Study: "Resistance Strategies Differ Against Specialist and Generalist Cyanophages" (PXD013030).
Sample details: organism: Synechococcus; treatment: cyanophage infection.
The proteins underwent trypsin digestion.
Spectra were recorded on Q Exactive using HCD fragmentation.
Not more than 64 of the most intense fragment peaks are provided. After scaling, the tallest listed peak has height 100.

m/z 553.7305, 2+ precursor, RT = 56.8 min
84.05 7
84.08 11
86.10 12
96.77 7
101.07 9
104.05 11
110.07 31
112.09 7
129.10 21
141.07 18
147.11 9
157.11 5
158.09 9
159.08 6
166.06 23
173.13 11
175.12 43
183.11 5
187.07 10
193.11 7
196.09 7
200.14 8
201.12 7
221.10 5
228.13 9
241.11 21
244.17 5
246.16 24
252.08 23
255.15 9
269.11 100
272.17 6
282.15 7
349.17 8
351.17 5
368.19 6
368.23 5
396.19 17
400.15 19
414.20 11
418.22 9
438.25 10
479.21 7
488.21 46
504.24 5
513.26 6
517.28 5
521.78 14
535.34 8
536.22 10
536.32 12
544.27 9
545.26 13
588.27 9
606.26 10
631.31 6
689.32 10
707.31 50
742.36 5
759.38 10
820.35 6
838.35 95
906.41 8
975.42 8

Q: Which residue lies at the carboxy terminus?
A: That is arginine (R).

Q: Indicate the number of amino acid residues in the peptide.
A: Peptide length = 9 residues.

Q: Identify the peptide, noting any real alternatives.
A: MHMTC(cam)AEAR
Confidence: very strong, 99%

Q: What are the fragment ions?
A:
imm. E-H2O 84.05
imm. M 104.05
imm. H 110.07
imm. R-NH3 112.09
y1-H2O 157.11
y1-NH3 158.09
y1 175.12
a2 241.11
y2 246.16
b2 269.11
b3 400.15
y8-H2O++ 479.21
y8++ 488.21
y5 606.26
y6 707.31
y7 838.35
y8 975.42

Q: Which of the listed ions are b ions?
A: b2 and b3.

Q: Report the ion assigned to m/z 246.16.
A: At m/z 246.16: y2, corresponding to the last 2 residues (AR), charge 1+.